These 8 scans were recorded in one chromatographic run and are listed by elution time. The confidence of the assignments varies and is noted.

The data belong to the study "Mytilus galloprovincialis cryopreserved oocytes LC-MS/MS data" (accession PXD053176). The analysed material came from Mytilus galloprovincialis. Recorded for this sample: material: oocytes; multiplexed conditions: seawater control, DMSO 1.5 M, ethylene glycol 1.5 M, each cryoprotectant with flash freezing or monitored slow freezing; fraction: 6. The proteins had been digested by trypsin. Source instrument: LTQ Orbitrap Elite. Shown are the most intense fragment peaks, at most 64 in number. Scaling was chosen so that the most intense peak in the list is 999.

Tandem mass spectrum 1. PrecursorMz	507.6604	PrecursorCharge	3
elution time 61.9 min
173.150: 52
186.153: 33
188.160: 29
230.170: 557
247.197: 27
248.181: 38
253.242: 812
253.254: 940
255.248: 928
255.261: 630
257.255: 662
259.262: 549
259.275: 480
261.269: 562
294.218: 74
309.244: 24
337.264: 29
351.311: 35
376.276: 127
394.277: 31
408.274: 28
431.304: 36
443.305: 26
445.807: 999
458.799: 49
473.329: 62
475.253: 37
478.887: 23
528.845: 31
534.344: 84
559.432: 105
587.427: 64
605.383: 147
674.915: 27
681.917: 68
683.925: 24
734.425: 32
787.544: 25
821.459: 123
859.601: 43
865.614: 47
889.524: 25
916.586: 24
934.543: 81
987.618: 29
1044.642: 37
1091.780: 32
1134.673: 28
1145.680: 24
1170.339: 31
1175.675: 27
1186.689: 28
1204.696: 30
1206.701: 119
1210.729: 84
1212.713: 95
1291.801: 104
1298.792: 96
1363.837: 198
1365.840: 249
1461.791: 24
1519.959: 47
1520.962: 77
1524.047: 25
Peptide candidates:
1. [TMT6plex]-K[TMT6plex]VTQ[Deamidated]QTK[TMT6plex], probability 45%
Fragment annotation: tag ion (230.170), b1^2+ (294.218), y1 (376.276), b3^2+ (394.277), b4^2+ (458.799), a1 (559.432), b1 (587.427), y3 (605.383), y4 (734.425), b3 (787.544), b4 (916.586), y6 (934.543), b5 (1044.642), p (1520.962)

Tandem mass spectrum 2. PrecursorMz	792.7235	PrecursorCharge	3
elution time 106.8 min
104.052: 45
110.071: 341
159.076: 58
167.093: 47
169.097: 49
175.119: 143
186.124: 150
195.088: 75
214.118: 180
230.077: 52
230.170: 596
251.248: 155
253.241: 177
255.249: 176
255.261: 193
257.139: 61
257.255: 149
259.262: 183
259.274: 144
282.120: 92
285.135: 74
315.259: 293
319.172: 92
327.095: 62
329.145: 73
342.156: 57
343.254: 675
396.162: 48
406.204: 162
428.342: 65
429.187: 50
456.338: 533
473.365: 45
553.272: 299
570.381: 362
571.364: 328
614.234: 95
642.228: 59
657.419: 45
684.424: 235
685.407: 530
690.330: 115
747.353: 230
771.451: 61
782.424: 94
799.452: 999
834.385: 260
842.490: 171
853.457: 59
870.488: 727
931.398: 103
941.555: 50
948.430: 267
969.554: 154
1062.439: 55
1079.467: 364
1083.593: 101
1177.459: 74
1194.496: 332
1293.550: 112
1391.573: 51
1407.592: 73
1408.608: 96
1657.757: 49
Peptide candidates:
1. [TMT6plex]-IINN[Deamidated]NAVNVDMNSGHFSGSR, probability 50%
2. [TMT6plex]-IIN[Deamidated]NNAVNVDMNSGHFSGSR, probability 25%
3. [TMT6plex]-IINNN[Deamidated]AVNVDMNSGHFSGSR, probability 25%
These differ only in where the modification sits.
Fragment annotation (top candidate): immonium M (104.052), immonium H (110.071), internal GH-CO (167.093), y1 (175.119), internal VN-CO (186.124), internal GH (195.088), internal VN (214.118), internal NN[Deamidated] (230.077), tag ion (230.170), internal HF-CO (257.139), internal SGH (282.120), internal HF (285.135), a1 (315.259), y3 (319.172), internal NVD (329.145), internal GHF (342.156), b1 (343.254), internal NSGH (396.162), y4 (406.204), a2 (428.342), internal SGHF (429.187), b2 (456.338), y5 (553.272), b3 (570.381), b4 (685.407), y6 (690.330), y7 (747.353), a5 (771.451), b5-NH3 (782.424), b5 (799.452), y8 (834.385), a6 (842.490), b6-NH3 (853.457), b6 (870.488), y9-NH3 (931.398), a7 (941.555), y9 (948.430), b7 (969.554), y10-NH3 (1062.439), y10 (1079.467), b8 (1083.593), y11-NH3 (1177.459), y11 (1194.496)

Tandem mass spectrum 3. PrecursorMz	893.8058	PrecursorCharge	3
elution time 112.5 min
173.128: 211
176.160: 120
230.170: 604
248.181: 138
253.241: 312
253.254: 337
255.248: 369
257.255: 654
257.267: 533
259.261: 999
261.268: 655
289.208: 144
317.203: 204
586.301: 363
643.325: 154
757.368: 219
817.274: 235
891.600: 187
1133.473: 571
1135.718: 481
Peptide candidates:
1. [TMT6plex]-SPGN[Deamidated]GNTC[Carbamidomethyl]DLPSNPFTGK[TMT6plex]K[TMT6plex], probability 85%
Molecular formula: C107[13C]12H190N27[15N]3O37S
Fragment annotation: tag ion (230.170), a1 (289.208), b1 (317.203), b4 (586.301), b5 (643.325), b6 (757.368), y4 (891.600), b9 (1133.473), y6 (1135.718)

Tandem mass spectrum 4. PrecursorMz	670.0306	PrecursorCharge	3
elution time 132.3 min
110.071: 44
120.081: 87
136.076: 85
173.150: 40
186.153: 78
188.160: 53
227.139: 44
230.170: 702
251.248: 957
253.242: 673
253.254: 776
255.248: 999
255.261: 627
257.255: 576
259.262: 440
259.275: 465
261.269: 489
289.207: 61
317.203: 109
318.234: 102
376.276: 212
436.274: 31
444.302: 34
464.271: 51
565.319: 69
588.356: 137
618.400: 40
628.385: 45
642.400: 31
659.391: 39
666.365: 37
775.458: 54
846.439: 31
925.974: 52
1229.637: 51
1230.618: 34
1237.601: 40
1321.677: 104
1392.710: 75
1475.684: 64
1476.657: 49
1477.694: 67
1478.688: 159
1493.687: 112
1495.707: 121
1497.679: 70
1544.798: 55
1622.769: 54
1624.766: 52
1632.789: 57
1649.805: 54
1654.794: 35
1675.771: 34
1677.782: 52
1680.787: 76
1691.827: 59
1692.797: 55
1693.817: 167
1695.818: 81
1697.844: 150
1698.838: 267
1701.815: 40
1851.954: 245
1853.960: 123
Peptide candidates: no confident match

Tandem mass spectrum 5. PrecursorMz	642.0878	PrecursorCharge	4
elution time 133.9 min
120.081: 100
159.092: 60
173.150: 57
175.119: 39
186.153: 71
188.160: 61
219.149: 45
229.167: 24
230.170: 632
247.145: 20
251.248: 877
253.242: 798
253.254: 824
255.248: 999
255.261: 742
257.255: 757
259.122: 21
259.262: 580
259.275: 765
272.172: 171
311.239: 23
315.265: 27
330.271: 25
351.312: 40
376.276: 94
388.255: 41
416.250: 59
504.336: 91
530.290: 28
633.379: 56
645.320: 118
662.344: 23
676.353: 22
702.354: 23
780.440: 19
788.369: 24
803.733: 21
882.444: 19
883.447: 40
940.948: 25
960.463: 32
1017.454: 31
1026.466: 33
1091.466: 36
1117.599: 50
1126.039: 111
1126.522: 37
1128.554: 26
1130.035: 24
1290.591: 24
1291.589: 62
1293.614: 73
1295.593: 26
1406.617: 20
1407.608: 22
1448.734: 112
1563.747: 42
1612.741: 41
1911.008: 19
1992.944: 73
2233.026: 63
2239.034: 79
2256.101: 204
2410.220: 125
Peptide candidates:
1. [TMT6plex]-WNDK[TMT6plex]DFSIANNFEQK[TMT6plex] with a sodium ion in place of a proton (+21.982 Da); the site is not settled, probability 40%
Fragment annotation: immonium F (120.081), immonium W (159.092), tag ion (230.170), y1 (376.276), a1 (388.255), b1 (416.250), y2 (504.336), b2 (530.290), b3 (645.320), b7^2+ (676.353), b11^2+ (882.444), b5 (1117.599), y10 (1448.734), y11 (1563.747), b12 (1911.008)

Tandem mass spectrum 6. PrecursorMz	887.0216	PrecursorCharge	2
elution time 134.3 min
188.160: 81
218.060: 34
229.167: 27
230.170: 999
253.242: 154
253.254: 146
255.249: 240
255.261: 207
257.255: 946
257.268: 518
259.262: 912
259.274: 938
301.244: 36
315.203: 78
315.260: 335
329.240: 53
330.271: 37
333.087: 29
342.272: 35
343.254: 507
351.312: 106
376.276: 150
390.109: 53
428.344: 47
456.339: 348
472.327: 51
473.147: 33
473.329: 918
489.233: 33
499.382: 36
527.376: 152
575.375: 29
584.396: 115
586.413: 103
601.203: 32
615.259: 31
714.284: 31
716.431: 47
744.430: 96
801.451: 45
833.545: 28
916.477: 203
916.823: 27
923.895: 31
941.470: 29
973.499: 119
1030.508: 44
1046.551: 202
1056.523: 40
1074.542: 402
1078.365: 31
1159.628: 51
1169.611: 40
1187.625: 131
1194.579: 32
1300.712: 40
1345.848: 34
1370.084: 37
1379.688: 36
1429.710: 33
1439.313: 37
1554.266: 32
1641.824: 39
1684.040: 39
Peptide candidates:
1. [TMT6plex]-LLAGC[Carbamidomethyl]GDGTIIPK[TMT6plex], probability 99%
Molecular formula: C73[13C]8H139N17[15N]2O22S
Fragment annotation: tag ion (230.170), a1 (315.260), internal C[Carbamidomethyl]GD (333.087), b1 (343.254), y1 (376.276), internal GC[Carbamidomethyl]GD (390.109), a2 (428.344), b2 (456.339), y2 (473.329), a3 (499.382), b3 (527.376), b4 (584.396), y3 (586.413), a5 (716.431), b5 (744.430), b6 (801.451), b7 (916.477), b8 (973.499), a9 (1046.551), b9 (1074.542), a10 (1159.628), b10-H2O (1169.611), b10 (1187.625), b11 (1300.712)

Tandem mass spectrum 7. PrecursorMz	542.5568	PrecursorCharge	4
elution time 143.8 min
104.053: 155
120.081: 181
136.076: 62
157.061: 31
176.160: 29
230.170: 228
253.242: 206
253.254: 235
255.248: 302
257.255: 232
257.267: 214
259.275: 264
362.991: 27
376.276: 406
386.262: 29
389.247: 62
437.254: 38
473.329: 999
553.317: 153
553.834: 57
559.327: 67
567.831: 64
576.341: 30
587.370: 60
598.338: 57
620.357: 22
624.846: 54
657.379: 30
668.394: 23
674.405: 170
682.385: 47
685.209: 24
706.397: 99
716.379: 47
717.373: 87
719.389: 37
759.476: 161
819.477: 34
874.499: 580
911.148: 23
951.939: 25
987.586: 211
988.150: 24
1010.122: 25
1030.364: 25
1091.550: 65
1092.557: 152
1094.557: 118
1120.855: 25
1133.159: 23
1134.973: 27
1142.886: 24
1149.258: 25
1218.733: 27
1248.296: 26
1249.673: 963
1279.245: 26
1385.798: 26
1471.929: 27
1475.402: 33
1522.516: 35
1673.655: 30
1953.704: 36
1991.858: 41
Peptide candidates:
1. [TMT6plex]-GK[TMT6plex]DN[Deamidated]LFDLMSNPK[TMT6plex], probability 99%
Molecular formula: C88[13C]12H162N19[15N]3O28S
Fragment annotation: immonium M (104.053), immonium F (120.081), tag ion (230.170), y1 (376.276), y2 (473.329), b6^2+ (567.831), y3 (587.370), y4-NH3 (657.379), y4 (674.405), b3 (759.476), b4 (874.499), b5 (987.586), b7 (1249.673)

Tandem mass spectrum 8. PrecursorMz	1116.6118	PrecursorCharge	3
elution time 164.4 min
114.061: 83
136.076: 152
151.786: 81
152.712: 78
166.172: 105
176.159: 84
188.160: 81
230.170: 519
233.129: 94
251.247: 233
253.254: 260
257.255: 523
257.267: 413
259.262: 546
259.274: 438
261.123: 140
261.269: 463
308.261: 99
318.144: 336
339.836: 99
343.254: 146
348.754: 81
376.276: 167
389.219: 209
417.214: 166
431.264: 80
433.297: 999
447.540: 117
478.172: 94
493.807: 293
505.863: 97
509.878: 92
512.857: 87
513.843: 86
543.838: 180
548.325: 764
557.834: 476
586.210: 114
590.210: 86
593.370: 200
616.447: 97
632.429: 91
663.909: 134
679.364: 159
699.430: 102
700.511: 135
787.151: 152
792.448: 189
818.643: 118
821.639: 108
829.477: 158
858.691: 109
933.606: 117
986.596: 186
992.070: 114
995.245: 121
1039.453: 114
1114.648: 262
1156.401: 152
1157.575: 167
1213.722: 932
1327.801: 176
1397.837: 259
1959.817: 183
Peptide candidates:
1. [TMT6plex]-IK[TMT6plex]GNDQVIALTPYGVYSYDLMN[Deamidated]GK[TMT6plex], probability 99%
Molecular formula: C144[13C]12H246N31[15N]3O44S
Fragment annotation: immonium Y (136.076), tag ion (230.170), internal PY-CO (233.129), internal PY (261.123), internal PYG (318.144), b1 (343.254), y1 (376.276), internal PYGV (417.214), y2 (433.297), b5^2+ (493.807), y3 (548.325), b6^2+ (557.834), b8^2+ (663.909), y4 (679.364), b9^2+ (699.430), b2 (700.511), y5 (792.448), b5 (986.596), b6 (1114.648), y8 (1157.575), b7 (1213.722), b9 (1397.837)